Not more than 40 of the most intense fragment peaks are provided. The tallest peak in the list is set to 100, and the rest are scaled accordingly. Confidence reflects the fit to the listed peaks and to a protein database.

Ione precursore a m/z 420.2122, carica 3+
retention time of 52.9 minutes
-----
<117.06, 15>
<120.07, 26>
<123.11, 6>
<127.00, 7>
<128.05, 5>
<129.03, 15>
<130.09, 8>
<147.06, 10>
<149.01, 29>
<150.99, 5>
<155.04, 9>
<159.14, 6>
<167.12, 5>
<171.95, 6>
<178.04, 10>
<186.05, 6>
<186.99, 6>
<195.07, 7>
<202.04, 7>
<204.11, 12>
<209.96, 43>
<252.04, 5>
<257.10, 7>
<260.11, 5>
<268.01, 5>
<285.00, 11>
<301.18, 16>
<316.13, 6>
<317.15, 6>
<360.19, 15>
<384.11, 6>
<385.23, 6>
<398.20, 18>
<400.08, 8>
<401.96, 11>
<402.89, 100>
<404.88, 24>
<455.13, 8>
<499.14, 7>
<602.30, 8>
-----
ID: (cam)-SDFHLFGPPGK (confidence 55%); SDFH(cam)LFGPPGK (confidence 10%); SD(cam)FHLFGPPGK (confidence 5%)
The doubt is over which residue is modified.
Precursor neutral mass: 1257.615 Da
Peak labels (top candidate): 117.06 is a1 | 120.07 is imm F | 129.03 is y1-H2O | 147.06 is y1 | 186.05 is y2-H2O | 204.11 is y2 | 260.11 is b2 | 285.00 is y8+++ | 301.18 is y3 | 398.20 is y4 | 402.89 is b6++ | 455.13 is y5 | 602.30 is y6

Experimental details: Digestion was done with trypsin. Fragmented by HCD. Expect fragment mass errors of up to 0.5 m/z.